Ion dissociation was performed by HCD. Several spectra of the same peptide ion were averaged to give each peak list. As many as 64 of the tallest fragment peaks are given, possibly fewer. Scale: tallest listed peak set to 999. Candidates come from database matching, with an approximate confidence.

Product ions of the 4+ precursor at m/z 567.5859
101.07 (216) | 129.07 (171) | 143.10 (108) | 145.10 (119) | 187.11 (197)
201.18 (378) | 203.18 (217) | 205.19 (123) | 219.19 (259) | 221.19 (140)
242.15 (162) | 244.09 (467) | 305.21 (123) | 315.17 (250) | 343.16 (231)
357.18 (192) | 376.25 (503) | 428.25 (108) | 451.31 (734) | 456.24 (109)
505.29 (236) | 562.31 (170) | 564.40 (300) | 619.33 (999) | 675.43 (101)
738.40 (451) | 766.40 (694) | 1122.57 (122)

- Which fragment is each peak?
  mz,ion
451.31,y1 +K[iTRAQ8plex]
564.40,y2 +L
376.25,b1 +[iTRAQ8plex]-A
505.29,b2 +E
562.31,b3 +G
619.33,b4 +G
766.40,b5 +F
1122.57,b9
675.43,y3-NH3
738.40,a5
129.07,int. GA
242.15,int. LQ
244.09,int. EGG
343.16,int. GADV
357.18,int. LGAD
101.07,imm Q
305.21,intact tag

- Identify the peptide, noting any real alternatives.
  [iTRAQ8plex]-AEGGFLGADVILQQLK[iTRAQ8plex]
Conf.: almost certain, 99%
Alternative assignments: none

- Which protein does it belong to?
  Aminomethyltransferase, mitochondrial (GDCST, O65396), residues 303 to 318.

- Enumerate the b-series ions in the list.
  b1, b2, b3, b4, b5 and b9.

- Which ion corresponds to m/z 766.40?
  The m/z 766.40 peak is b5, meaning the first 5 residues (AEGGF), charge 1+.

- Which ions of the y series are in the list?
  y1 and y2.